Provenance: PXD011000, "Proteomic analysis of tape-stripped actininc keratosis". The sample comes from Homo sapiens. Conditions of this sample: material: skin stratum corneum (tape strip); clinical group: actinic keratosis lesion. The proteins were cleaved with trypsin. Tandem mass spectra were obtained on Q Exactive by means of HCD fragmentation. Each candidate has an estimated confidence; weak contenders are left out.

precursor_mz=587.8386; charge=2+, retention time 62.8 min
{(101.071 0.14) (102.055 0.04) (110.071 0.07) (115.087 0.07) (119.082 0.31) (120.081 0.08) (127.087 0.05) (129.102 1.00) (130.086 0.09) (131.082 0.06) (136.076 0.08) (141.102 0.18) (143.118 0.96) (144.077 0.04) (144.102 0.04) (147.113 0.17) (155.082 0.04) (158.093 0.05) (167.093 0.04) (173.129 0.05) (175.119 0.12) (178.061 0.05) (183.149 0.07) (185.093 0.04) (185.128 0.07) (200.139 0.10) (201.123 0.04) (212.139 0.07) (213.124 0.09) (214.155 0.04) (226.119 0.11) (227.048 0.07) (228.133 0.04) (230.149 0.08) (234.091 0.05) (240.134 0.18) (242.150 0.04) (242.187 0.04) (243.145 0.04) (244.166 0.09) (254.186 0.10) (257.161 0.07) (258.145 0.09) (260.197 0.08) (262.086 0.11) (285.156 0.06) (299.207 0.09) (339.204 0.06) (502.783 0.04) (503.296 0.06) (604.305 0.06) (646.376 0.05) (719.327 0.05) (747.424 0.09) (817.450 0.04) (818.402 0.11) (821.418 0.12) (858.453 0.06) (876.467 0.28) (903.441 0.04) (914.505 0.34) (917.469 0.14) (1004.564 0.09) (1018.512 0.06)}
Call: [+57.0215]-LKETAESVLK (prob. 0.85)
PTMs: carbamidomethylation on the N-terminus
Monoisotopic mass: 1173.6605 Da
Error: +1.8 ppm
Bond coverage: 6 of 9
Order taken from the database: A5-V8
Fragment annotation:
129.102  y1-18
143.118  a1
876.467  y8
147.113  y1
130.086  y1-17
299.207  b2
1004.564  y9
747.424  y7
260.197  y2
858.453  y8-18
646.376  y6
242.187  y2-18
102.055  immonium E
502.783  y9^2